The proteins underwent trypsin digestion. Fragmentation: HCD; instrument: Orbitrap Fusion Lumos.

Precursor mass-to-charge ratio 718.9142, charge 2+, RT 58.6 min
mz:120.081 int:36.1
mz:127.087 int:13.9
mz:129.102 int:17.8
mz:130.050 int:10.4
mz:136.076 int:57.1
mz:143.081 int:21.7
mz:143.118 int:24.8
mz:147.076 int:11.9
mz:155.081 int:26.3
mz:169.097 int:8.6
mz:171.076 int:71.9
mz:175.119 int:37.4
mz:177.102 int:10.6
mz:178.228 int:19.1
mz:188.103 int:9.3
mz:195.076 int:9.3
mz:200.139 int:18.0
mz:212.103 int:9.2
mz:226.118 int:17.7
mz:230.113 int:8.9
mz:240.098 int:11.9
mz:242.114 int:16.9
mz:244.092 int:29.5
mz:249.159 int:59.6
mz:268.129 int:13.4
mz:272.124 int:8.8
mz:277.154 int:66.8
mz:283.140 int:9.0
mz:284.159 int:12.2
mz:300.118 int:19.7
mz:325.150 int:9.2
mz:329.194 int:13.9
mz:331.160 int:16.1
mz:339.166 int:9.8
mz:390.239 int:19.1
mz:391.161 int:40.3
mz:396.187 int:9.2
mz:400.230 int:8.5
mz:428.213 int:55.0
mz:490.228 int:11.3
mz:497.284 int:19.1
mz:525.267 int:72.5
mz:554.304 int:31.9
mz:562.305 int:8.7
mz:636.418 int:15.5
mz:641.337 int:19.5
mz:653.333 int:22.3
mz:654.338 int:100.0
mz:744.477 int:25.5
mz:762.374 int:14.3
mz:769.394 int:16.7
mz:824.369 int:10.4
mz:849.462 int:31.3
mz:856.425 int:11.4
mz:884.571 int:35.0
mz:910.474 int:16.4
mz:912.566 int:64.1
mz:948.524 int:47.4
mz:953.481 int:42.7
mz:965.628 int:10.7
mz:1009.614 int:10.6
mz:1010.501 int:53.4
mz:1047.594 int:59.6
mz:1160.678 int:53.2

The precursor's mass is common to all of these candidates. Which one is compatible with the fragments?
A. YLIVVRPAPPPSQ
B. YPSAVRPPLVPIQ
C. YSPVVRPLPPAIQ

Answer: A
Matches among the b and y ions: 13 for A, 1 for B and 2 for C.

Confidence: very strong, 99%
Peaks accounted for: y1 +Q (147.076); y3 +PS (331.160); y4 +P (428.213); y5 +P (525.267); y8 +RPA (849.462); y9 +V (948.524); y10 +V (1047.594); y11 +I (1160.678); b2 +YL (277.154); b3 +I (390.239); b6 +VVR (744.477); b8 +PA (912.566); b9 +P (1009.614); y1-NH3 (130.050); a2 (249.159); a8 (884.571); Y immonium (136.076)